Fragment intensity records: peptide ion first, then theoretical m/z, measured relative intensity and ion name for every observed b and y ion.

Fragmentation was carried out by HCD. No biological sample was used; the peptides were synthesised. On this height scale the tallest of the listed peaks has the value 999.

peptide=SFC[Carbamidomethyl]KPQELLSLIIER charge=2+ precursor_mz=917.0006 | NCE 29
175.119 70 y1
235.108 59 b2
304.162 30 y2
395.138 375 b3
417.246 77 y3
523.233 66 b4
530.330 46 y4
595.797 3 b10(2+)
620.286 24 b5
643.414 31 y5
655.888 47 y11(2+)
719.935 169 y12(2+)
730.446 94 y6
748.345 21 b6
799.950 149 y13(2+)
843.530 88 y7
873.485 20 y14(2+)
877.387 34 b7
956.614 91 y8
990.471 29 b8
1085.656 55 y9
1103.555 27 b9
1190.587 9 b10
1213.715 36 y10
1303.672 16 b11
1310.768 999 y11
1416.755 19 b12
1438.863 40 y12
1529.840 4 b13
1598.893 10 y13
1658.882 4 b14

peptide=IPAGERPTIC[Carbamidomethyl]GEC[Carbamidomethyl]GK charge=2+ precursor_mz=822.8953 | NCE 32
147.113 53 y1
204.134 151 y2
211.144 41 b2
364.165 295 y3
550.229 122 y5
624.346 41 b6
682.308 53 y12(2+)
710.260 143 y6
766.353 999 y14(2+)
935.531 51 b9
1021.444 138 y9
1095.562 36 b10
1281.626 217 b12
1434.646 96 y13
1441.656 50 b13

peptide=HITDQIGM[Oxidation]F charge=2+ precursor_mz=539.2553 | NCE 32
166.086 999 y1
251.150 220 b2
313.122 119 y2
352.198 59 b3
383.198 56 b7(2+)
595.283 534 b5
708.367 120 b6
765.389 361 b7

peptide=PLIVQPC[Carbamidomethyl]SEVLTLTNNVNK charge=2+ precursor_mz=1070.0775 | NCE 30
211.144 880 b2
261.156 141 y2
324.228 999 b3
423.297 482 b4
551.355 410 b5
689.358 241 y6
794.904 149 y14(2+)
903.489 225 y8
1016.573 130 y9
1115.642 103 y10
1331.717 250 y12
1491.747 127 y13
1588.800 889 y14
1716.859 106 y15

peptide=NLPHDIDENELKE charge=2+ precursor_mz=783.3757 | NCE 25
148.060 21 y1
228.134 62 b2
276.155 103 y2
325.187 28 b3
389.239 41 y3
462.246 17 b4
577.273 19 b5
589.260 34 b10(2+)
621.286 62 y10(2+)
632.325 14 y5
669.812 999 y11(2+)
690.357 25 b6
709.849 22 b12(2+)
726.354 27 y12(2+)
761.368 26 y6
805.384 22 b7
876.395 22 y7
934.427 13 b8
989.479 27 y8
1048.469 16 b9
1104.505 54 y9
1177.512 59 b10
1241.564 24 y10
1290.596 90 b11
1338.617 116 y11

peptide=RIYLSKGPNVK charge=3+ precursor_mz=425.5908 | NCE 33
147.113 315 y1
229.142 39 y4(2+)
246.181 132 y2
270.192 353 b2
321.700 50 y6(2+)
360.224 76 y3
365.216 20 y7(2+)
409.748 87 b7(2+)
433.256 999 b3
457.277 290 y4
458.274 89 b8(2+)
503.290 32 y9(2+)
514.298 949 y5
515.296 288 b9(2+)
546.340 598 b4
564.830 32 b10(2+)
633.372 418 b5
642.393 225 y6
729.425 239 y7
761.467 138 b6
818.488 70 b7